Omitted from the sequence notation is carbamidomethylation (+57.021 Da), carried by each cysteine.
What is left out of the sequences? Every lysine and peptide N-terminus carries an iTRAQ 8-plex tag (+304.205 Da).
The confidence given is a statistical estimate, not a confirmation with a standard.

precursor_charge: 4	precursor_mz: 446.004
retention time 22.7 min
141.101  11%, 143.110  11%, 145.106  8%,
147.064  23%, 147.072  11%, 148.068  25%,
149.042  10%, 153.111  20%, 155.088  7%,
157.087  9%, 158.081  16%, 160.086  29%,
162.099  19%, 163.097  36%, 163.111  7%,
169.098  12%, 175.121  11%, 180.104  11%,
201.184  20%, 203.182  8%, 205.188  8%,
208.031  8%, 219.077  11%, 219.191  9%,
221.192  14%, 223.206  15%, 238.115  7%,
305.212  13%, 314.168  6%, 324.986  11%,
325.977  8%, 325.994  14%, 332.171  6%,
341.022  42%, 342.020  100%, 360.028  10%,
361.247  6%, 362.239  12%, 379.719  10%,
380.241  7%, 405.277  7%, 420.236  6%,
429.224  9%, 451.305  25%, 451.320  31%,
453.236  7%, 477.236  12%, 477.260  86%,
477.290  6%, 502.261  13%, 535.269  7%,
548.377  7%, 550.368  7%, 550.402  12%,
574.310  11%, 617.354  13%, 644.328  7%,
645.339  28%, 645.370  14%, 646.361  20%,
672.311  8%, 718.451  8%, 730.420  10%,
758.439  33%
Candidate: GDPALM[Oxidation]ASPAVK
Confidence in the match: almost certain
Calculated mass: 1780.0014 Da; Bonds covered: 6 of 11; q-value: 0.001; Protein match: NAD(P)H-hydrate epimerase (NAXE, A0ABI7X533); Organism: Felis catus; Observed mass: 1779.987 Da
Annotated peaks:
305.21 cleaved tag
362.24 b(1)
451.32 y(1)
477.26 b(2)
574.31 b(3)
617.35 a(4)
645.34 b(4)
758.44 b(5)

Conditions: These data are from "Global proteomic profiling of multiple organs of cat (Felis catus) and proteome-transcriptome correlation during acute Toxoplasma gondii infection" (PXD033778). Source organism: Felis catus. Recorded for this sample: time: 7 days post-infection. The protease here was trypsin. The data come from TripleTOF 5600.